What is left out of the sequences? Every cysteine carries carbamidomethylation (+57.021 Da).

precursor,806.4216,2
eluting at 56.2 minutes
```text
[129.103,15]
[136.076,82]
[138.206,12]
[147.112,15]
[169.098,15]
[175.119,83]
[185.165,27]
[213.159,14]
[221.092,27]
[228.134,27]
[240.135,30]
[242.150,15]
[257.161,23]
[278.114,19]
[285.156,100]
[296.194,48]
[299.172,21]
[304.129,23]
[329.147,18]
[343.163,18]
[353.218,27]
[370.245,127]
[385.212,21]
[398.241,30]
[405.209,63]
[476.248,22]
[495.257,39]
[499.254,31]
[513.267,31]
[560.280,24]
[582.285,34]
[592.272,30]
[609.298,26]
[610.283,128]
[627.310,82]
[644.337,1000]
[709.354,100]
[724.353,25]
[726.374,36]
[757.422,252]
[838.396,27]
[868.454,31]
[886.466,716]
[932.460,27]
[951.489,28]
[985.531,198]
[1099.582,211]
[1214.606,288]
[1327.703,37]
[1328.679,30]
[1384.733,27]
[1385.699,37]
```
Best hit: AGVGLDNVEIPAATER (secure)
Elemental formula: C68H114N20O25
Calculated mass: 1610.8264 Da
Error: +1.4 ppm
Backbone bonds with an ion: 11 of 15
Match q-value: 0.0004
Measured neutral mass: 1610.829 Da
Residues the ladder does not order: A1-V3, P11-A12, T14-E15
Peak annotations: 169.098: internal PA | 175.119: y(1) | 228.134: b(3) | 240.135: internal PAA | 257.161: a(4) | 285.156: b(4) | 329.147: internal DNV | 343.163: internal LDN | 353.218: internal IPAA | 370.245: a(5) | 398.241: b(5) | 405.209: y(3) | 476.248: y(4) | 495.257: b(6)-H2O | 513.267: b(6) | 609.298: b(7)-H2O | 610.283: b(7)-NH3 | 627.310: b(7) | 644.337: y(6) | 709.354: b(8)-NH3 | 726.374: b(8) | 757.422: y(7) | 838.396: b(9)-NH3 | 868.454: y(8)-H2O | 886.466: y(8) | 951.489: b(10)-NH3 | 985.531: y(9) | 1099.582: y(10) | 1214.606: y(11)

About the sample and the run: Proteolysis: trypsin. Fragmentation was carried out by HCD, with Q Exactive as the instrument.